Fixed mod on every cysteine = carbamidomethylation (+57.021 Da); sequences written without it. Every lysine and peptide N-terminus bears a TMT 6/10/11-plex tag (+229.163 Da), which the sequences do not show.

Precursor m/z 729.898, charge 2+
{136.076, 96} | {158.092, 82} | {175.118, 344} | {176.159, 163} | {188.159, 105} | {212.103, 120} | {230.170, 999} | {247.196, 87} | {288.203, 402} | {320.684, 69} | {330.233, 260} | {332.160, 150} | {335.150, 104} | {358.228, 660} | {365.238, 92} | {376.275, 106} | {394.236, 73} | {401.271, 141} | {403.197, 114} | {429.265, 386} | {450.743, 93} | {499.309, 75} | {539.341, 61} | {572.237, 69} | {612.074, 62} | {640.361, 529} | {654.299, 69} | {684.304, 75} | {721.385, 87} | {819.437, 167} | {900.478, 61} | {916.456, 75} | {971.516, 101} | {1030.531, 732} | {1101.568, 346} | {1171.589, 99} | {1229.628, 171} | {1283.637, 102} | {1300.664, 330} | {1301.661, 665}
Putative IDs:
  QAPNPYAAEIR (99%)
Chemical formula: C62[13C]4H104N17[15N]O19
Theoretical neutral mass: 1457.7830 Da
Observed mass: 1457.781 Da
Residues whose order the peaks leave open: P3-N4, P5-Y6, A8-E9
Assigned peaks:
| m/z | ion |
|---|---|
| 136.076 | immonium Y |
| 158.092 | y1-NH3 |
| 175.118 | y1 |
| 212.103 | internal PN |
| 230.170 | intact tag |
| 288.203 | y2 |
| 330.233 | a1 |
| 332.160 | internal PYA |
| 358.228 | b1 |
| 401.271 | a2 |
| 403.197 | internal PYAA |
| 429.265 | b2 |
| 640.361 | b4 |
| 721.385 | precursor-NH3²⁺ |
| 819.437 | y7 |
| 900.478 | b6 |
| 916.456 | y8-NH3 |
| 971.516 | b7 |
| 1030.531 | y9 |
| 1101.568 | y10 |
| 1171.589 | b9 |

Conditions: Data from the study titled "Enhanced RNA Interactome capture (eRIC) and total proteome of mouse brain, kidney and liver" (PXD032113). Sample origin: Mus musculus. Conditions of this sample: strain: C57BL/6J; genotype: wild type. Enzyme used for proteolysis: trypsin. For these measurements the instrument was Orbitrap Fusion Lumos.